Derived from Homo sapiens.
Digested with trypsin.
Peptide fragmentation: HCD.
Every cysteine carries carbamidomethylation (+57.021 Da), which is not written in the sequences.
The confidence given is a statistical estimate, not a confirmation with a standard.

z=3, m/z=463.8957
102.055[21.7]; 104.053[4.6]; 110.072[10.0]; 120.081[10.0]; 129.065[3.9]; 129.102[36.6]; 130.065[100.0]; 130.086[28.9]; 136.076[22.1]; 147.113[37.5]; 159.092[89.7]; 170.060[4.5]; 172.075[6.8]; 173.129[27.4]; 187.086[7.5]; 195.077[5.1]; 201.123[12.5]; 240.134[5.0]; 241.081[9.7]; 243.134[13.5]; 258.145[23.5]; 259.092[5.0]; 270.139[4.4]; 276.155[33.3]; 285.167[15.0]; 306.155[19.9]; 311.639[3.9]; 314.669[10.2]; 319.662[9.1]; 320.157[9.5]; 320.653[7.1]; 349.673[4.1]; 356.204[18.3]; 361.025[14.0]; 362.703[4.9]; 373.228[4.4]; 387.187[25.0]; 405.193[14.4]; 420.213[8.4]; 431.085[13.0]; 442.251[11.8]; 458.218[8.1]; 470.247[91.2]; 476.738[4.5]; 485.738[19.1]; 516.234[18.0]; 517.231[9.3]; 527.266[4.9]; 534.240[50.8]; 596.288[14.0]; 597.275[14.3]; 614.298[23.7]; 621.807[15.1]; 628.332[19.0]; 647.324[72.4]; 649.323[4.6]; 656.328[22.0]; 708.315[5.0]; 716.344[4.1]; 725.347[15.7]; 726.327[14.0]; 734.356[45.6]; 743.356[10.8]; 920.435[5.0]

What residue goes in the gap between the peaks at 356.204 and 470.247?
Peak-to-peak difference 114.043; matches asparagine (N), residue mass 114.043.

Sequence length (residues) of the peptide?
11 residues.

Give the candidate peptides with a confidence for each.
RQANWSLEEEK - 99%

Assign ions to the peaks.
| m/z | ion |
|---|---|
| 102.055 | E immonium |
| 129.102 | y1-H2O+ |
| 130.086 | y1-NH3+ |
| 147.113 | y1+ |
| 159.092 | W immonium |
| 173.129 | int(SL-CO) |
| 201.123 | int(SL) |
| 241.081 | int(EE-H2O) |
| 243.134 | int(LE) |
| 258.145 | y2-H2O+ |
| 259.092 | int(EE) |
| 276.155 | y2+ |
| 285.167 | b2+ |
| 319.662 | b5-H2O++ |
| 356.204 | b3+ |
| 387.187 | y3-H2O+ |
| 405.193 | y3+ |
| 420.213 | b7-NH3++ |
| 442.251 | a4+ |
| 458.218 | prec-NH3+++ |
| 470.247 | b4+ |
| 516.234 | y4-H2O+ |
| 534.240 | y4+ |
| 628.332 | a5+ |
| 647.324 | y5+ |
| 656.328 | b5+ |
| 716.344 | y6-H2O+ |
| 725.347 | b6-H2O+ |
| 726.327 | b6-NH3+ |
| 734.356 | y6+ |
| 743.356 | b6+ |
| 920.435 | y7+ |